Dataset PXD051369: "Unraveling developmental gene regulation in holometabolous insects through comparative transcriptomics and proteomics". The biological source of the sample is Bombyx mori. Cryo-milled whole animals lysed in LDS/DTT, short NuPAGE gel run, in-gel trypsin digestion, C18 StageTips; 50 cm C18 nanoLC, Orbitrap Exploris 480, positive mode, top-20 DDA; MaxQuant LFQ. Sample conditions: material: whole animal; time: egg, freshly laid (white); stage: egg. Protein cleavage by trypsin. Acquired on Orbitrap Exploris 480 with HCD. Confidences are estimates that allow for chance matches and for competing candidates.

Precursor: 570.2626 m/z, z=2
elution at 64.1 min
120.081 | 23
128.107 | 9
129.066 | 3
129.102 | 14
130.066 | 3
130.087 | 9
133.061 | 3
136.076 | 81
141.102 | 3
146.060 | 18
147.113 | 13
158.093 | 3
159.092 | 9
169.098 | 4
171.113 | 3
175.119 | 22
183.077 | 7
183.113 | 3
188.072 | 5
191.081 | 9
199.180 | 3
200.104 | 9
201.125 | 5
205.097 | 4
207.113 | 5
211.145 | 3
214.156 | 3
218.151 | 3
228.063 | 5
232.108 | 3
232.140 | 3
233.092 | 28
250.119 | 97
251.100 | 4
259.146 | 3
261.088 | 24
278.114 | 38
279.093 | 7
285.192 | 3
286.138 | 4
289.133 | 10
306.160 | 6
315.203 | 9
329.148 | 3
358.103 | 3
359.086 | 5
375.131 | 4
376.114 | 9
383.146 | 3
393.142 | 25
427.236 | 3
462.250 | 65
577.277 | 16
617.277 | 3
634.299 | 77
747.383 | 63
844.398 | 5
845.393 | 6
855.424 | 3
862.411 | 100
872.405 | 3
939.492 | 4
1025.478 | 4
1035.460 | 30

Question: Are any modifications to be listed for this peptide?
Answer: Yes. Modification list: deamidation on N6.

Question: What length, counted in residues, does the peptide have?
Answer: Peptide length = 10 residues.

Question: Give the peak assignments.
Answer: 175.119 y1, 306.160 y2, 462.250 y4, 577.277 y5, 634.299 y6, 747.383 y7, 862.411 y8, 1025.478 y9, 278.114 b2, 393.142 b3, 158.093 y1-NH3, 289.133 y2-NH3, 617.277 y6-NH3, 844.398 y8-H2O, 261.088 b2-NH3, 375.131 b3-H2O, 376.114 b3-NH3, 250.119 a2, 171.113 internal-LG, 286.138 internal-DLG, 329.148 internal-GN[+0.9840]GV, 136.076 immonium Y

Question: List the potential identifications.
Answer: NYDLGN[+0.9840]GVMR
Confidence: 0.99

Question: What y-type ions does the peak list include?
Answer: y1, y2, y4, y5, y6, y7, y8 and y9.

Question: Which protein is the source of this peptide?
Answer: Large ribosomal subunit protein eL6 (A0A8R2C754), residues 31 to 40; the same sequence is also encoded elsewhere (other genes: 1).

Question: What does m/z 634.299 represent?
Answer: The peak at m/z 634.299 comes from y6, that is, the last 6 residues (GNGVMR), charge 1+.